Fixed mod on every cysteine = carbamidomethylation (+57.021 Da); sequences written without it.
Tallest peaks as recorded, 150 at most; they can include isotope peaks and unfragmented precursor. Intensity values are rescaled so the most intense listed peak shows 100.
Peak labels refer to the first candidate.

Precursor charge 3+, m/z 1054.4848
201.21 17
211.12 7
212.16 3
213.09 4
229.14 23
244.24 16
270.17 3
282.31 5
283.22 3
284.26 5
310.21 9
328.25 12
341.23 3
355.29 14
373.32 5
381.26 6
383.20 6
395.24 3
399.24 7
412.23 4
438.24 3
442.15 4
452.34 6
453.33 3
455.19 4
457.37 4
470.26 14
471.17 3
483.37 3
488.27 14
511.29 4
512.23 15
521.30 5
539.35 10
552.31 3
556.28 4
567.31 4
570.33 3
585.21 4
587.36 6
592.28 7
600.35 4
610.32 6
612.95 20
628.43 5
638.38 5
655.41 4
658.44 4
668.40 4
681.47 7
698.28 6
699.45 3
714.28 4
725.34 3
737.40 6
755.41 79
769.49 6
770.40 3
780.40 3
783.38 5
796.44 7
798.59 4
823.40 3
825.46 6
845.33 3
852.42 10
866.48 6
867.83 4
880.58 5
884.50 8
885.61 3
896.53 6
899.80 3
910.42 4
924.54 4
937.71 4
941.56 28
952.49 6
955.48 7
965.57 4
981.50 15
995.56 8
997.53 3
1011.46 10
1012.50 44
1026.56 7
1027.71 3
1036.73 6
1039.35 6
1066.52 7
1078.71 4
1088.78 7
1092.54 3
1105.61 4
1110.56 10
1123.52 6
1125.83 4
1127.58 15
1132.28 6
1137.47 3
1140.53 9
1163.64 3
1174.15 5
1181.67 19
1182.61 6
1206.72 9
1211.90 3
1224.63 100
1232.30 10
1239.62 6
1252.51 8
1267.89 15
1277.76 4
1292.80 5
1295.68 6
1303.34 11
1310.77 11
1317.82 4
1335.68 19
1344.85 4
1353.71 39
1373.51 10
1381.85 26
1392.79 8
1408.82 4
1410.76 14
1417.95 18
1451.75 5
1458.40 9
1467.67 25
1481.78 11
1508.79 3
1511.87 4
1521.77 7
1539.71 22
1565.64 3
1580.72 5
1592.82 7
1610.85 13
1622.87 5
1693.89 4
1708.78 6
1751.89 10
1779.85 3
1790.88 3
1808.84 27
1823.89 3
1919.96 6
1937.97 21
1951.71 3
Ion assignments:
y2 +PK: 244.24
y3 +E: 373.32
y4 +D: 488.27
y5 +V: 587.36
y6 +A: 658.44
y7 +P: 755.41
y8 +E: 884.50
y9 +G: 941.56
y10 +A: 1012.50
y11 +D: 1127.58
y15: 1539.71
y17 +PD: 1751.89
y24++: 1232.30
y25++ +A: 1267.89
y26++ +A: 1303.34
y29++ +AGT: 1417.95
y30++ +V: 1467.67
b2 +EV: 229.14
b3 +V: 328.25
b4 +A: 399.24
b7 +GTA: 628.43
b9 +AV: 798.59
b15: 1410.76
b17 +PD: 1622.87
b18 +A: 1693.89
y3-H2O: 355.29
y4-H2O: 470.26
y5-NH3: 570.33
y7-H2O: 737.40
y8-H2O: 866.48
y10-NH3: 995.56
y11-NH3: 1110.56
y30-H2O++: 1458.40
b2-H2O: 211.12
b3-H2O: 310.21
b4-H2O: 381.26
b6-H2O: 539.35
b7-H2O: 610.32
b12-H2O: 1105.61
b15-H2O: 1392.79
a2: 201.21
b13++ or y12++: 612.95
b13-H2O or y12-H2O: 1206.72
y12 or b13: 1224.63
b14-H2O or y13-H2O: 1335.68
y13 or b14: 1353.71
y18 or b19: 1808.84
b20 or y19: 1937.97
y4-H2O iso1: 471.17
y8 iso1: 885.61
Sequence: EVVAGTAAVTSHTEGPDADEPDAGEPAVDEPK
Posterior probability: 0.99
PTMs: none; Precursor mass error: +0.2 ppm; Intensity explained: 59%; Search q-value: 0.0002; Order not fixed by the main ion series: E1-V2, G5-T6, T10-G15, P16-D17, D19-P21, P31-K32

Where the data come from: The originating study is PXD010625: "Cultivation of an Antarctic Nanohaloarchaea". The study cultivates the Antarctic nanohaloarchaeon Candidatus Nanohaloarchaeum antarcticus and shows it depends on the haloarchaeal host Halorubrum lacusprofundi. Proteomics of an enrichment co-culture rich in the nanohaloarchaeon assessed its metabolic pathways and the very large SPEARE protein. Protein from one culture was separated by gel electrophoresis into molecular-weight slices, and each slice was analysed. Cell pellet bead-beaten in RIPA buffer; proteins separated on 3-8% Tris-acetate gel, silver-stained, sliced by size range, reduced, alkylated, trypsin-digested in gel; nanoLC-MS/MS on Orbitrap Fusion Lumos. Recorded for this sample: run type: fraction series; organism: Candidatus Nanohaloarchaeum antarcticus with Halorubrum lacusprofundi (enrichment co-culture); material: cells (whole cell protein extract); extract: SDS-PAGE gel slice, in-gel trypsin digest; fraction: gel slice 95-175 kDa. Enzyme: trypsin. The data come from Orbitrap Fusion Lumos. Fragment tolerance: 0.5 m/z.